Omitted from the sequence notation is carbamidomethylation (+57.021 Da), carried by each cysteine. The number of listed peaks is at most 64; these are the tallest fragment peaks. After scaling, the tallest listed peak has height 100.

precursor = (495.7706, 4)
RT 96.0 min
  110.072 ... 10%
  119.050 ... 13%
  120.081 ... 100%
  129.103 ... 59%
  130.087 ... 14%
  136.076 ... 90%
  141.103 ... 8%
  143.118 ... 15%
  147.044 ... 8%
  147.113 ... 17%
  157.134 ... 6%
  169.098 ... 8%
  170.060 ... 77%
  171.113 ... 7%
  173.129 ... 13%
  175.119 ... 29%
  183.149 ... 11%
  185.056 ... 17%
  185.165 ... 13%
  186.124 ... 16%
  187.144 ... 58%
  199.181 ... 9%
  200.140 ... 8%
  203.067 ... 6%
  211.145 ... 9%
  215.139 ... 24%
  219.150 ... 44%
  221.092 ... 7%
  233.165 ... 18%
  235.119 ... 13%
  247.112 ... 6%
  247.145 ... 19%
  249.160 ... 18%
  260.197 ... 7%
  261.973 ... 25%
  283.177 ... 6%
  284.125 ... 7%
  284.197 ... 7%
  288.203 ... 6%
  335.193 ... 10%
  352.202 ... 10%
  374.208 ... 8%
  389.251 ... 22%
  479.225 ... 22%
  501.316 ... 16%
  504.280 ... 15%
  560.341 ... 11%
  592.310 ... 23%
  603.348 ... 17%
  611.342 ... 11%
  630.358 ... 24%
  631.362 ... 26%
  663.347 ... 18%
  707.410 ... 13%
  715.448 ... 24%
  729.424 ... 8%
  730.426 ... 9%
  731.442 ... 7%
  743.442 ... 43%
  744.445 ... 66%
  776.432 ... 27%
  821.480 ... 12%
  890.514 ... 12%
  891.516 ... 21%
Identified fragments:
175.12  y1 +R
288.20  y2 +L
389.25  y3 +T
504.28  y4 +D
603.35  y5 +V
731.44  y6 +K
221.09  b2 +YG
186.12  y3-H2O++
136.08  Imm-Y
Peptide call: YGLLVAKEEMDKVDTLR 90%
Modified residues: none
Formula: C87H146N22O28S
Error: +6.8 ppm
Share of listed intensity explained: 16%
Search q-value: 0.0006
Organism: Mus musculus
Neutral mass: 1979.053 Da
Likely interfering peptide: VFLENVIR, charge 2, m/z 495.30; its peaks: b2 247.15, y4 501.32, y5 630.36, y6 743.44, y7 890.51

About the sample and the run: Origin (species): Mus musculus. Digestion protease: trypsin. Peptides were fragmented with HCD and the spectra were recorded on Q Exactive HF.